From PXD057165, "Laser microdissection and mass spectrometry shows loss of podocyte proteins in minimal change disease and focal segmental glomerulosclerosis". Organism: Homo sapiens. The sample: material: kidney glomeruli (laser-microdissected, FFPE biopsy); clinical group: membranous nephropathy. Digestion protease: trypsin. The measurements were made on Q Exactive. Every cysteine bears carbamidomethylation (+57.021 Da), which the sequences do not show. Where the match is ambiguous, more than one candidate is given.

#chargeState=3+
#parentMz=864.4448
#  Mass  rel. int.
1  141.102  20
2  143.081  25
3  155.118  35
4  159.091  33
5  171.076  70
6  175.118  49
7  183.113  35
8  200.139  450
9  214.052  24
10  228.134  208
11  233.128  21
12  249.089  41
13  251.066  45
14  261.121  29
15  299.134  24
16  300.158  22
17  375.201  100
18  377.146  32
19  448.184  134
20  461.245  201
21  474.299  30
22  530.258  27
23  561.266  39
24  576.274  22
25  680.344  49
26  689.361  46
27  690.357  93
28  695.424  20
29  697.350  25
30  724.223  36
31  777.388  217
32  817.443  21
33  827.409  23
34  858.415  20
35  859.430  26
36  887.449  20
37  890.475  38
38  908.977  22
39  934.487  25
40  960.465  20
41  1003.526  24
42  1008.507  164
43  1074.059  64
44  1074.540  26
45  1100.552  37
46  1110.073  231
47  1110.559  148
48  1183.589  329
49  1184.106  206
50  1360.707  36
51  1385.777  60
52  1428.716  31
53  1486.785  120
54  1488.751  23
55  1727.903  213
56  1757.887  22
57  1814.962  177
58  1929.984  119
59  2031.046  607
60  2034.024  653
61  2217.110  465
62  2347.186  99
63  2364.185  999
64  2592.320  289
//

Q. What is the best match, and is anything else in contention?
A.
- NIFWTDSNLDRIEVAKLDGTQR (0.99)

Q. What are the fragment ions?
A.
mz,ion
159.091,imm(W)
175.118,y1
200.139,a2
228.134,b2
375.201,b3
461.245,y4
576.274,y5
689.361,y6
817.443,y7
1100.552,y19-NH3^2
1385.777,y12
1814.962,y16
1929.984,y17
2031.046,y18
2217.110,y19
2347.186,y20-NH3
2364.185,y20